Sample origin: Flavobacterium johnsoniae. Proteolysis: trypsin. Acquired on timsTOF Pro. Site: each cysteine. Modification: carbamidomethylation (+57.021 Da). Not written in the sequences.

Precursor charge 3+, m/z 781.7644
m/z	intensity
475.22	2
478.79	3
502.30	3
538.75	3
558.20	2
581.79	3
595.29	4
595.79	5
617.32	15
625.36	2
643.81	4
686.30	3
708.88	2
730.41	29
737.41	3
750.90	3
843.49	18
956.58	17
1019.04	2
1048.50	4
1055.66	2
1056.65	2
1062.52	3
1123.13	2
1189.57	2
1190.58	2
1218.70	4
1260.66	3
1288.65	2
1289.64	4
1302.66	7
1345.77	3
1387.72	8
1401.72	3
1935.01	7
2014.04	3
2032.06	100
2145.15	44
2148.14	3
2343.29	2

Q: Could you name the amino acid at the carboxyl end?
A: Arginine [R].

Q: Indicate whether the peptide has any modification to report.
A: Negative.

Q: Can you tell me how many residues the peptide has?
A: 20 residues long.

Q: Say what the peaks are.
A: 502.30: y4, 617.32: y5 +D, 730.41: y6 +I, 843.49: y7 +L, 956.58: y8 +I, 478.79: y8^2, 1055.66: y9 +V, 1218.70: y10 +Y, 1935.01: y16, 2032.06: y17 +P, 2145.15: y18 +L, 625.36: b6, 1288.65: b11, 1387.72: b12 +V, 750.90: b13^2 +I, 2014.04: y17-H2O, 2343.29: precursor, 558.20: internal-PSEDE, 686.30: internal-PSEDEK

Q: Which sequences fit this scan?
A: VVLPSEDEKQYVILIDDVIR
Conf.: 0.99

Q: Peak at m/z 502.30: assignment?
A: m/z 502.30 is labelled y4, which refers to the last 4 residues (DVIR), charge 1+.

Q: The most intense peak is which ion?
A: m/z 2032.06 is y17: the last 17 residues (PSEDEKQYVILIDDVIR), charge 1+.

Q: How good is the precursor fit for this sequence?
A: From the calculated m/z, 781.7651, an error of -0.8 ppm follows.

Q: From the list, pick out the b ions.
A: b6, b11, b12 and b13.